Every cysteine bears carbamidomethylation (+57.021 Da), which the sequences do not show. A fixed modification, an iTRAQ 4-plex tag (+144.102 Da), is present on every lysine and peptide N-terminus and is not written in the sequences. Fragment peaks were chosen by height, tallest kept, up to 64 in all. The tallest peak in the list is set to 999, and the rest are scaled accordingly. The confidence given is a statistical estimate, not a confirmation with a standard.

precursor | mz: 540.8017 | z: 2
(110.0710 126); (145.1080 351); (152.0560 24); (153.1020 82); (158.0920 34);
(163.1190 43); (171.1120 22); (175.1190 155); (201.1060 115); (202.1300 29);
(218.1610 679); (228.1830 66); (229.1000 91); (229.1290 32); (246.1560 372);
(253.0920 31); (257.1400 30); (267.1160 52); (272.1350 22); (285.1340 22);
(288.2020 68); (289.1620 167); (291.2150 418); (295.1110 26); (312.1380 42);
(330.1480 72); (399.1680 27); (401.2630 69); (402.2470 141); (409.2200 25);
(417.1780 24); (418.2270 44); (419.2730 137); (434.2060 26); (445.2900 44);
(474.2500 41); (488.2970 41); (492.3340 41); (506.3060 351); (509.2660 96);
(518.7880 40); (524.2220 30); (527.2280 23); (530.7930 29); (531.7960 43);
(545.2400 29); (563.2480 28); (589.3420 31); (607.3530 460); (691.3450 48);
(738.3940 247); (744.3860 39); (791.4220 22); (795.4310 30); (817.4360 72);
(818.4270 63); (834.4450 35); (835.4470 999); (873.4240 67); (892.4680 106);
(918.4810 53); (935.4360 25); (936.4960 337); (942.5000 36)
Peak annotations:
| m/z | ion |
|---|---|
| 291.2150 | y1 |
| 419.2730 | y2 |
| 506.3060 | y3 |
| 607.3530 | y4 |
| 738.3940 | y5 |
| 835.4470 | y6 |
| 418.2270 | y6²⁺ |
| 246.1560 | b1 |
| 474.2500 | b3 |
| 401.2630 | y2-H2O |
| 402.2470 | y2-NH3 |
| 488.2970 | y3-H2O |
| 589.3420 | y4-H2O |
| 817.4360 | y6-H2O |
| 818.4270 | y6-NH3 |
| 409.2200 | y6-H2O²⁺ |
| 218.1610 | a1 |
| 531.7960 | precursor-H2O²⁺ |
| 201.1060 | int(PM-CO) |
| 229.1000 | int(PM) |
| 312.1380 | int(PMT-H2O) |
| 330.1480 | int(PMT) |
| 417.1780 | int(PMTS) |
| 545.2400 | int(PMTSQ) |
| 145.1080 | intact tag |
Best candidate: TPMTSQK, probability 0.99
Modified residues: only the fixed ones; Chemical formula: C40[13C]6H81N11[15N]2O14S; Matched intensity: 69%; Measured neutral mass: 1079.589 Da; Residues the ladder does not order: none

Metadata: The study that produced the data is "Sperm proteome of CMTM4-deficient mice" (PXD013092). Taxon: Mus musculus. Recorded for this sample: material: sperm; itraq mix: Cmtm4 knockout and wild type. The proteins had been digested by trypsin. Spectrometer: Q Exactive.